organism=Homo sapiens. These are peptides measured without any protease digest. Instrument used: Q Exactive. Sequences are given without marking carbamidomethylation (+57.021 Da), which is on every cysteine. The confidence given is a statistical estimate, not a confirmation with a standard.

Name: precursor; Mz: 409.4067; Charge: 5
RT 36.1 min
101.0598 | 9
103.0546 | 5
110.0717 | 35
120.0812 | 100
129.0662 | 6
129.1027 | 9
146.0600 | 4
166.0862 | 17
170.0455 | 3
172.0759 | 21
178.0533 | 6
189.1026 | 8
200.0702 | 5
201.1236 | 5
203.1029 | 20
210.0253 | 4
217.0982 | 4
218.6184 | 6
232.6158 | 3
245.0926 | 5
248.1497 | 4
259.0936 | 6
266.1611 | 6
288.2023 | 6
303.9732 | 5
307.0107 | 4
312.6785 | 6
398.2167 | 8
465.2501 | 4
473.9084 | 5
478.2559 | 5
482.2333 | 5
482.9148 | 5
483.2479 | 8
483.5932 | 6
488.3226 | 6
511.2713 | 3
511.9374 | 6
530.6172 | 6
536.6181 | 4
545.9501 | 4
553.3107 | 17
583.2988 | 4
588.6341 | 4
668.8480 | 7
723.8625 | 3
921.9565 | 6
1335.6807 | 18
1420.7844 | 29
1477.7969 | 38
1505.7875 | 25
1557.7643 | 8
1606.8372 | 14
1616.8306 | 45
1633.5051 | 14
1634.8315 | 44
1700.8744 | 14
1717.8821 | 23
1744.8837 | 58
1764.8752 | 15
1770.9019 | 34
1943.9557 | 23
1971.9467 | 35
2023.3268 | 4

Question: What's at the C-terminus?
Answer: Phenylalanine, symbol F.

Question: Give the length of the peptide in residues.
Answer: It has 17 residues.

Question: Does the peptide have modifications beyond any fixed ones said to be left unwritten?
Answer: No, nothing to report.

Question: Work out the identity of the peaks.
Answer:
166.0862  y1
266.1611  b2
482.2333  b4
1335.6807  b11
483.5932  b12(3+)
1505.7875  b13
1634.8315  b14
588.6341  b15(3+)
248.1497  b2-H2O
232.6158  b4-H2O(2+)
1616.8306  b14-H2O
1477.7969  a13
1606.8372  a14
110.0717  H immonium
120.0812  F immonium

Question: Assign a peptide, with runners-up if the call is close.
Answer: HKSEVAHRFKDLGEENF (prob. 99%)

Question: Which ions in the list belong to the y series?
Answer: y1.